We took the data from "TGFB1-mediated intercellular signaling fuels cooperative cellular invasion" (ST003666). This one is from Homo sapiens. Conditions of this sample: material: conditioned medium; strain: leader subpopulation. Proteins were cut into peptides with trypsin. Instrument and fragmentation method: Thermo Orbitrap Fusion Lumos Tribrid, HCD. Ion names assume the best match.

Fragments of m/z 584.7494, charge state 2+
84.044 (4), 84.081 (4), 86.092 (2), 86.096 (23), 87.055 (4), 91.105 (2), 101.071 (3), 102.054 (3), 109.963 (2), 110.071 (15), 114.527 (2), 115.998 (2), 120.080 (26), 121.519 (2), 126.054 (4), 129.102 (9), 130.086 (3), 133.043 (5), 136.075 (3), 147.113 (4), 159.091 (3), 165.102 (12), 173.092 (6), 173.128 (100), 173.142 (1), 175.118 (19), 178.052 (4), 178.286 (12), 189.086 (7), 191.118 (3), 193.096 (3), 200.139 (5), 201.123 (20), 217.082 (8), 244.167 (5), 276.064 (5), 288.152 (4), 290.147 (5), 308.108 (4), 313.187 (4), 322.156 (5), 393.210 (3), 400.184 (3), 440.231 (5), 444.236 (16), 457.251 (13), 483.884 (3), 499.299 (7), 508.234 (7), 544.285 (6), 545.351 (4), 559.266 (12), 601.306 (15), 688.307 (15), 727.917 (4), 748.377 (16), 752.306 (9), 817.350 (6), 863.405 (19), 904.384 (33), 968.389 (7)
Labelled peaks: 175.118 y1 +R, 322.156 y2 +M[Oxidation], 508.234 y3 +W, 752.306 y5 +ED, 968.389 y7 +SE, 201.123 b2 +SL, 288.152 b3 +S, 444.236 y3-CH4SO, 559.266 y4-CH4SO, 688.307 y5-CH4SO, 817.350 y6-CH4SO, 904.384 y7-CH4SO, 173.128 a2, 84.044 imm(E-H2O), 86.096 imm(L/I), 102.054 imm(E), 159.091 imm(W)
Sequence: SLSEEDWM[Oxidation]R - 99%
Mods: oxidation on M8
Formula: C48H73N13O19S
Monoisotopic mass: 1167.4866 Da
Mass error: -2.0 ppm
From protein: Secretogranin-2 (SCG2, P13521)
Observed mass: 1167.484 Da
Residues whose order the peaks leave open: S1-L2, E5-D6